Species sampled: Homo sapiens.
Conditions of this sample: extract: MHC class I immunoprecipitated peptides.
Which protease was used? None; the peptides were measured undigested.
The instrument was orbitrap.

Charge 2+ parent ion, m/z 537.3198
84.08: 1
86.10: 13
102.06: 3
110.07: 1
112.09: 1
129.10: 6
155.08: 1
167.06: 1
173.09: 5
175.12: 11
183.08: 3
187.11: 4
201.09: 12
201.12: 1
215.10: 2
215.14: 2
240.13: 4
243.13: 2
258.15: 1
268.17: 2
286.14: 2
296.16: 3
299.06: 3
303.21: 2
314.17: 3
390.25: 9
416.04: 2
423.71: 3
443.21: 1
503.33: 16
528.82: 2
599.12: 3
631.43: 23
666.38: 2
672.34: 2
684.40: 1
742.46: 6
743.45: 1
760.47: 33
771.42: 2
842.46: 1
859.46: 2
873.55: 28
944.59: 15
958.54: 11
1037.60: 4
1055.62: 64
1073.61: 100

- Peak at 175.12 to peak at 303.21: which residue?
  For a gap of 128.09, the match is lysine (K), with residue mass 128.09.

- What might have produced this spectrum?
  1. EAIEKLSKR	0.99

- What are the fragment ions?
  760.47: y6
873.55: y7
631.43: y5
503.33: y4
944.59: y8
86.10: Imm-L/I
201.09: b2
175.12: y1
390.25: y3
742.46: y6-H2O
173.09: a2
240.13: int. EK-H2O
314.17: b3
296.16: b3-H2O
183.08: b2-H2O
102.06: a1
666.38: b6-H2O
243.13: int. IE
771.42: b7
215.14: int. IE-CO
303.21: y2
684.40: b6
84.08: Imm-K-NH3
443.21: b4
258.15: int. EK
112.09: Imm-R-NH3